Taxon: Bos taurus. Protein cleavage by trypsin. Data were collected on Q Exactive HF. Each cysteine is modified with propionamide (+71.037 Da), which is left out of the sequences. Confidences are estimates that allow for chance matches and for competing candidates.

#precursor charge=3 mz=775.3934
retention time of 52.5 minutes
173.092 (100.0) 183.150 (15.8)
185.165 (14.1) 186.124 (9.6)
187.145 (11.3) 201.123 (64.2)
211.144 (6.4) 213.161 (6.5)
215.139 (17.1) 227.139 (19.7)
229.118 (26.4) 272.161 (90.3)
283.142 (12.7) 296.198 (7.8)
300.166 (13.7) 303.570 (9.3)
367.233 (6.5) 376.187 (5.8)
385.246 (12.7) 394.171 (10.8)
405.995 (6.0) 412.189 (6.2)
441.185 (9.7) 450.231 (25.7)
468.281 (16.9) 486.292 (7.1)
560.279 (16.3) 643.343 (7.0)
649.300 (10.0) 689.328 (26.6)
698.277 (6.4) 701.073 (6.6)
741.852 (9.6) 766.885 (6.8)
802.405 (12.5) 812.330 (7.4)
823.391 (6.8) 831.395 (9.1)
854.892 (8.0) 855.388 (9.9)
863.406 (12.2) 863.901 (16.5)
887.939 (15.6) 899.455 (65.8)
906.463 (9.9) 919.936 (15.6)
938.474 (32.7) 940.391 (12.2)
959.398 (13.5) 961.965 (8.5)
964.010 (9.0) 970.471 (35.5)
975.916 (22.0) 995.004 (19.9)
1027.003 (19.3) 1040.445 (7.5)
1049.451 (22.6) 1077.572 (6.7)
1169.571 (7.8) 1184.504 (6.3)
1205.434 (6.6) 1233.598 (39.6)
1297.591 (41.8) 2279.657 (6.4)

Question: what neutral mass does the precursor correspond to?
Evaluating 3 × (m/z − 1.00728) gives 2323.158 Da.

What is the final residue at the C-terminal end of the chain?
It is lysine (K).

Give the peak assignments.
173.092 b2 | 272.161 b3 | 300.166 internal-NGK | 367.233 b4-H2O | 385.246 b4 | 441.185 y3 | 468.281 b5-H2O | 486.292 b5 | 649.300 y10^2 | 698.277 y5 | 741.852 y12^2 | 812.330 y6 | 854.892 y14-NH3^2 | 855.388 y14-NH3^2 isotope | 863.406 y14^2 | 863.901 y14^2 isotope | 887.939 y15-CH4SO^2 | 919.936 y15^2 | 938.474 y16-CH4SO^2 | 959.398 y7 | 961.965 y16-NH3^2 | 970.471 y16^2 | 995.004 y17-CH4SO^2 | 1027.003 y17^2 | 1233.598 y10-CH4SO | 1297.591 y10

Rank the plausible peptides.
1. TAVITIENGKPIQFNEQM[Oxidation]M[Oxidation]K - 0.99

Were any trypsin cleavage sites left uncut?
Zero.

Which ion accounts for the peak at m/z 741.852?
m/z 741.852 is y12^2: the last 12 residues (GKPIQFNEQMMK), charge 2+.